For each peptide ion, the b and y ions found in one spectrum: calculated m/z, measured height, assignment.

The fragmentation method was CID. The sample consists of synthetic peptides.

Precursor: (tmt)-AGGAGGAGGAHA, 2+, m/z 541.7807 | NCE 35
[227.114,13] y2
[298.151,1] y3
[301.207,2] b1
[355.172,2] y4
[363.170,1] y10++
[412.194,7] y5
[415.250,2] b3
[483.231,38] y6
[486.287,4] b4
[497.257,100] b11++
[597.274,2] y8
[600.330,4] b6
[668.311,2] y9
[671.367,6] b7
[725.333,1] y10
[728.389,5] b8
[782.354,2] y11
[785.410,10] b9
[856.447,65] b10

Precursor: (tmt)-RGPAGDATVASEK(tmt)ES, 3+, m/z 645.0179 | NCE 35
[386.271,2] b1
[392.219,100] b6++
[427.738,5] b7++
[478.262,20] b8++
[527.796,26] b9++
[540.346,1] b3
[563.314,27] b10++
[575.811,1] y9++
[592.350,19] y3
[606.830,6] b11++
[633.325,1] y10++
[661.836,3] y11++
[671.352,10] b12++
[721.393,11] y4
[774.391,4] y14++
[783.431,5] b6
[808.425,36] y5
[849.981,3] b13++
[854.468,3] b7
[879.462,43] y6
[955.516,7] b8
[978.531,7] y7
[1054.584,4] b9
[1079.578,2] y8
[1125.621,2] b10
[1150.615,19] y9

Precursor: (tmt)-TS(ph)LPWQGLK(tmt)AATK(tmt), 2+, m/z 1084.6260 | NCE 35
[331.218,3] b1
[376.276,19] y1
[477.323,11] y2
[498.216,7] b2
[545.373,2] y6++
[548.361,13] y3
[573.884,4] y7++
[611.300,7] b3
[619.398,21] y4
[637.913,2] y8++
[708.353,5] b4
[730.953,1] y9++
[775.431,2] b9++
[779.479,25] y10++
[810.949,1] b10++
[836.022,32] y11++
[846.468,5] b11++
[894.432,12] b5
[896.992,12] b12++
[919.521,11] y12++
[976.656,25] y5
[1022.491,23] b6
[1089.740,3] y6
[1146.761,32] y7
[1192.596,4] b8
[1274.820,14] y8
[1460.899,3] y9
[1549.854,8] b9
[1557.952,100] y10
[1620.891,5] b10
[1671.036,25] y11
[1691.929,4] b11
[1792.976,1] b12
[1838.034,1] y12